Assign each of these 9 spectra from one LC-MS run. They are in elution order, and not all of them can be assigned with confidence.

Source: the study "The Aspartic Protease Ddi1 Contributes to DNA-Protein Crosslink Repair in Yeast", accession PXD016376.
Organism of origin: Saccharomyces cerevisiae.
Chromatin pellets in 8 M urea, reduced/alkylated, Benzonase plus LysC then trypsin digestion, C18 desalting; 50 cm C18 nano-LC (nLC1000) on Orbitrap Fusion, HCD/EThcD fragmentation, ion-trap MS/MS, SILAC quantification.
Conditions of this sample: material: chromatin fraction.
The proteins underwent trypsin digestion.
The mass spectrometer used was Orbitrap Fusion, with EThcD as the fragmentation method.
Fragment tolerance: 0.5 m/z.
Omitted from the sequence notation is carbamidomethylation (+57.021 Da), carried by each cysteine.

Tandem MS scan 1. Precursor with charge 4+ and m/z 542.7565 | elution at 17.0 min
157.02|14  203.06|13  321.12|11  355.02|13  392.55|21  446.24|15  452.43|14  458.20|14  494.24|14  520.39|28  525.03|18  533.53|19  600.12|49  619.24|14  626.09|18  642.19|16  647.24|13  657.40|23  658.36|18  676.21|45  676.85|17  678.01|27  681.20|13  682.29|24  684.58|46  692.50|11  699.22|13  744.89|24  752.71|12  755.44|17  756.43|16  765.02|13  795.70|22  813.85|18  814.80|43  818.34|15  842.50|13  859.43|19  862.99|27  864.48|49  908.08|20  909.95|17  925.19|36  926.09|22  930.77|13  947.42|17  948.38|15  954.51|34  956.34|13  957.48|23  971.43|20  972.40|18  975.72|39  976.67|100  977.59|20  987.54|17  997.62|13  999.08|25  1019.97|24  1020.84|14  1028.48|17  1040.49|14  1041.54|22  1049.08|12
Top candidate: TTTMQTHENHDTISISHSK
Probability correct: 99%
Mods: none
Molecular formula: C88H142N28O34S
Backbone bonds with an ion: 15 of 18
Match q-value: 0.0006
Assigned peaks:
m/z 458.20: y4
m/z 987.54: y9
m/z 494.24: y9++
m/z 684.58: y12++ +ENH
m/z 355.02: z3 +HSK
m/z 642.19: z6 +SIS
m/z 755.44: z7 +I
m/z 971.43: z9 +DT
m/z 676.21: z12++ +ENH
m/z 744.89: z13++ +H
m/z 795.70: z14++ +T
m/z 859.43: z15++ +Q
m/z 925.19: z16++ +M
m/z 975.72: z17++ +T
m/z 203.06: b2 +TT
m/z 321.12: c3 +TTT
m/z 681.20: c6 +MQT
m/z 818.34: c7 +H
m/z 947.42: c8 +E
m/z 600.12: c10++ +NH
m/z 657.40: c11++ +D
m/z 864.48: c15++
m/z 908.08: c16++ +S
m/z 976.67: c17++ +H
m/z 1019.97: c18++ +S

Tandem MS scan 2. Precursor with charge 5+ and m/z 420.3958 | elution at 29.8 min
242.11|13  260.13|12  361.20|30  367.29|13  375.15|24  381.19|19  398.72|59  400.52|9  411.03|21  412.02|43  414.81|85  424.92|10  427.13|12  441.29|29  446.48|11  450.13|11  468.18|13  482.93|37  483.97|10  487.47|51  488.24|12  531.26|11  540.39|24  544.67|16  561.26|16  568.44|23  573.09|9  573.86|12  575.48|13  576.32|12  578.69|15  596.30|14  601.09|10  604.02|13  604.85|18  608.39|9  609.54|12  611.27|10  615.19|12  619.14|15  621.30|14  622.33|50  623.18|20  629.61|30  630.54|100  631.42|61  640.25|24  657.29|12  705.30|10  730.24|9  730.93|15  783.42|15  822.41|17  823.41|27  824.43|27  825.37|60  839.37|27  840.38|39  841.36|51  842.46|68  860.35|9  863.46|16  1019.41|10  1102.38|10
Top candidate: YGHLMIMTDQDHDGSHIK
Probability correct: 95%
Mods: none
Molecular formula: C89H136N26O29S2
Backbone bonds with an ion: 8 of 17
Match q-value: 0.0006
Assigned peaks:
m/z 260.13: y2 +IK
m/z 381.19: z3 +HIK
m/z 468.18: z4 +S
m/z 640.25: z6 +DG
m/z 568.44: z10++
m/z 375.15: c3 +YGH
m/z 863.46: c7
m/z 540.39: c9++ +TD
m/z 487.47: c12+++ +QDH
m/z 619.14: c5 or z11++

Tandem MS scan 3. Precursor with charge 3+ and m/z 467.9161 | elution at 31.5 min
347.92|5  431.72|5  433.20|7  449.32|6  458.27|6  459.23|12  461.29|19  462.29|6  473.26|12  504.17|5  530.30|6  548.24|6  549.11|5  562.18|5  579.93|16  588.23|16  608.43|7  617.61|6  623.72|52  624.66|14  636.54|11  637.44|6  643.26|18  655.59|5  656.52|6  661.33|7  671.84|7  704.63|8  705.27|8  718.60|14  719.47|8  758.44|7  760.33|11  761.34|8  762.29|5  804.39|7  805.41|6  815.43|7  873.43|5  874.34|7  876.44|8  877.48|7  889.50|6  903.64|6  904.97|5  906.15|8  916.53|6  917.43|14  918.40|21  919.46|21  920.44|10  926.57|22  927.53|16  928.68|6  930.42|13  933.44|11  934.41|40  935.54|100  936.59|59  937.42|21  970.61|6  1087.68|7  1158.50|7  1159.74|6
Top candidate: LNAITLDGDRADK
Probability correct: 99%
Mods: none
Molecular formula: C58H100N18O22
Backbone bonds with an ion: 6 of 12
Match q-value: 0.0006
Assigned peaks:
m/z 661.33: y6
m/z 473.26: z4
m/z 588.23: z5 +D
m/z 760.33: z7 +DG
m/z 873.43: z8 +L
m/z 1158.50: z11 +AIT
m/z 579.93: z11++
m/z 530.30: c5
m/z 643.26: c6 +L
m/z 758.44: c7 +D
m/z 815.43: c8 +G
m/z 930.42: c9 +D

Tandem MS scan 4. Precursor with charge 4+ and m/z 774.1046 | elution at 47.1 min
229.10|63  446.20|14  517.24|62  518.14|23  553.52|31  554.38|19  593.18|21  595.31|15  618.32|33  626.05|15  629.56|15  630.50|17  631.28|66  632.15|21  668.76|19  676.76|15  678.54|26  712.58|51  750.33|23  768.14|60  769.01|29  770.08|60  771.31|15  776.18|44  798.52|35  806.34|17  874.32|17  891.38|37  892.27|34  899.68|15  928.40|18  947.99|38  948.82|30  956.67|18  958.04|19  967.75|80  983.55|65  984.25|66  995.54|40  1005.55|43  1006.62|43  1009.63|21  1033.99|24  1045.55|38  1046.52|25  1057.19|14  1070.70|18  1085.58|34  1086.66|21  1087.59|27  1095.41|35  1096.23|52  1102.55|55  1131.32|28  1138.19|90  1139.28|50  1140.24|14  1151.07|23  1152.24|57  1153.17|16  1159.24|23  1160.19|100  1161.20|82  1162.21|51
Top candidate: EKIENYQYDLWGDSTETNDHVMHLR
Probability correct: 99%
Mods: none
Molecular formula: C134H197N37O46S
Backbone bonds with an ion: 12 of 24
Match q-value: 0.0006
Assigned peaks:
m/z 806.34: y14++
m/z 899.68: y15++ +W
m/z 1095.41: y18++ +YDL
m/z 1159.24: y19++ +Q
m/z 891.38: z7
m/z 712.58: z12++
m/z 798.52: z14++ +GD
m/z 947.99: z16++ +LW
m/z 1151.07: z19++ +QYD
m/z 517.24: c4
m/z 631.28: c5 +N
m/z 1085.58: c8 +YQY
m/z 1045.55: c17++
m/z 1102.55: c18++ +N
m/z 1160.19: c19++ +D
m/z 1005.55: z17++ or z8

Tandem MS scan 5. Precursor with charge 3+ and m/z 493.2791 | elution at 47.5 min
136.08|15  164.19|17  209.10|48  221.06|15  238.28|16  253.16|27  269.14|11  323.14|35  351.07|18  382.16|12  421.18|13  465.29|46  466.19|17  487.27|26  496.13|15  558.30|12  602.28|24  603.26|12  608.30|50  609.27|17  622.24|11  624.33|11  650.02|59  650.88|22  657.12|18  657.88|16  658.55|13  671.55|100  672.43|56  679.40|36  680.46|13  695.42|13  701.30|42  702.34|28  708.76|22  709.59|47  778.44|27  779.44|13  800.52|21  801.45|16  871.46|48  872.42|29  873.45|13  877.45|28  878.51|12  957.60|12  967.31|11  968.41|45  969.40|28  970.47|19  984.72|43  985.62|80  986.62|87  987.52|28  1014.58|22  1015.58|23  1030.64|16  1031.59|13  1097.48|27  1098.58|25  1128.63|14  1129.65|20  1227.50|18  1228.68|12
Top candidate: not identified

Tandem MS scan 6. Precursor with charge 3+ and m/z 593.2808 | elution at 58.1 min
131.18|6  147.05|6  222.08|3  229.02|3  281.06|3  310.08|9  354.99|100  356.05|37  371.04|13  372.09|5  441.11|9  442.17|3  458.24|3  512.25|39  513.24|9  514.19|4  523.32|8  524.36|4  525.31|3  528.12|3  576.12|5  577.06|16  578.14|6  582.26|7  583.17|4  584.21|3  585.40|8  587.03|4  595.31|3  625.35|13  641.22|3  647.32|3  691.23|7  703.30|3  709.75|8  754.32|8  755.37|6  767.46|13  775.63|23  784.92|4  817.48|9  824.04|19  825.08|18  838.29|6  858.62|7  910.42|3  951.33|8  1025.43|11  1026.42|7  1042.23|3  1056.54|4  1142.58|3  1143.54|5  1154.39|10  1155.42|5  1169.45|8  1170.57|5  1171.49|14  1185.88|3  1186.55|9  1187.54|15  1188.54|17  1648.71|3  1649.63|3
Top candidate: DIYDDTERELAFYK
Probability correct: 98%
Mods: none
Molecular formula: C80H116N18O28
Backbone bonds with an ion: 9 of 13
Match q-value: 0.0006
Assigned peaks:
m/z 147.05: y1 +K
m/z 310.08: y2 +Y
m/z 641.22: y5 +LAF
m/z 775.63: y12++
m/z 441.11: z3 +FYK
m/z 512.25: z4 +A
m/z 625.35: z5 +L
m/z 754.32: z6 +E
m/z 910.42: z7 +R
m/z 767.46: z12++
m/z 824.04: z13++ +I
m/z 229.02: b2 +DI
m/z 1025.43: c8
m/z 1154.39: c9 +E
m/z 1648.71: c13

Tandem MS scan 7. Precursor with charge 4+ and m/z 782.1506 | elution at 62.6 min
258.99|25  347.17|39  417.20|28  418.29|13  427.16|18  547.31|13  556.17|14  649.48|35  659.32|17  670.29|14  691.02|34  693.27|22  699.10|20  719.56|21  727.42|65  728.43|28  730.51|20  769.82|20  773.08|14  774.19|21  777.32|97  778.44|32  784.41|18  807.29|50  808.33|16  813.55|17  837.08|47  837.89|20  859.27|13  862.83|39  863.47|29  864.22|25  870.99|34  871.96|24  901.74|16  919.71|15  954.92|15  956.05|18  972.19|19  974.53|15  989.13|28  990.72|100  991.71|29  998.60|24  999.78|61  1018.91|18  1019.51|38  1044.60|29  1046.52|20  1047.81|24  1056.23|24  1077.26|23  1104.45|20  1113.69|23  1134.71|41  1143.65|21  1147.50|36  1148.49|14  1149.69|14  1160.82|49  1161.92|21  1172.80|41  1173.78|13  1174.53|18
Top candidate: FDFENHLIGGAAIDATGVPLPDEALEASKK
Probability correct: 99%
Mods: none
Molecular formula: C140H217N35O46
Backbone bonds with an ion: 19 of 29
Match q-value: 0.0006
Assigned peaks:
m/z 813.55: y16++
m/z 870.99: y17++ +D
m/z 998.60: y20++ +AAI
m/z 258.99: z2 +KK
m/z 417.20: z4 +AS
m/z 659.32: z6 +LE
m/z 730.51: z7 +A
m/z 974.53: z9 +DE
m/z 691.02: z13++
m/z 862.83: z17++
m/z 919.71: z18++ +I
m/z 954.92: z19++ +A
m/z 990.72: z20++ +A
m/z 1019.51: z21++ +G
m/z 1160.82: z24++ +LIG
m/z 837.08: b16++
m/z 427.16: c3 +FDF
m/z 556.17: c4 +E
m/z 670.29: c5 +N
m/z 807.29: c6 +H
m/z 1147.50: c10
m/z 972.19: c19++
m/z 1077.26: c21++ +LP
m/z 1134.71: c22++ +D

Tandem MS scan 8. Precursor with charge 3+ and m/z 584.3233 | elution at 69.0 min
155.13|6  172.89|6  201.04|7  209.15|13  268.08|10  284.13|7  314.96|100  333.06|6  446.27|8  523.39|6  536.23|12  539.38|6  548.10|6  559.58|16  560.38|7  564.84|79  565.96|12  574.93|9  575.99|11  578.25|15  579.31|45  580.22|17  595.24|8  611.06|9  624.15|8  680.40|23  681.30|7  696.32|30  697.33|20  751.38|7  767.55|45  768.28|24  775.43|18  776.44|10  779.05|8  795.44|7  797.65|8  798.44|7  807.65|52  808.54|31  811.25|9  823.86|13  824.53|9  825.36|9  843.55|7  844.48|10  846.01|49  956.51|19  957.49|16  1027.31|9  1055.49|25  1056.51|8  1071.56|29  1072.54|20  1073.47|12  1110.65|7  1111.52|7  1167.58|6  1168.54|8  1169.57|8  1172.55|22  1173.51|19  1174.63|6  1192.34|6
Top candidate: not identified

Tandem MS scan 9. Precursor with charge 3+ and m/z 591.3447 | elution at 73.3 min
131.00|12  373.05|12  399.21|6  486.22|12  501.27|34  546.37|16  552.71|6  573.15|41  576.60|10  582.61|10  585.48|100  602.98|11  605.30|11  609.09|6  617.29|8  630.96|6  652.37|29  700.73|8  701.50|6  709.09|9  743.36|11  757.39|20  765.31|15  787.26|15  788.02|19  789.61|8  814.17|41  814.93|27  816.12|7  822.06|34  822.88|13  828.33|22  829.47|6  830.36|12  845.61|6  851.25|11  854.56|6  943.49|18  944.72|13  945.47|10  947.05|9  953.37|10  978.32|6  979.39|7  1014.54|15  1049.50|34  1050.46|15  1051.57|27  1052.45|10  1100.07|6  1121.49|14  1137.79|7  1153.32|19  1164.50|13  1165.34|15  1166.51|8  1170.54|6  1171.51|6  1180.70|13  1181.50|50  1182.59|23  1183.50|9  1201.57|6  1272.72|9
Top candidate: EILLSWADLITELKK
Probability correct: 99%
Mods: none
Molecular formula: C83H138N18O24
Backbone bonds with an ion: 10 of 14
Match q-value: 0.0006
Assigned peaks:
m/z 652.37: y11++
m/z 709.09: y12++ +L
m/z 765.31: y13++ +L
m/z 131.00: z1 +K
m/z 501.27: z4 +ELK
m/z 828.33: z7 +LIT
m/z 943.49: z8 +D
m/z 1014.54: z9 +A
m/z 757.39: z13++
m/z 814.17: z14++ +I
m/z 373.05: c3 +EIL
m/z 486.22: c4 +L
m/z 573.15: c5 +S
m/z 830.36: c7 +WA
m/z 945.47: c8 +D
m/z 1272.72: c11 +LIT
m/z 822.06: c14++ or y14++
m/z 585.48: precursor-H2O+++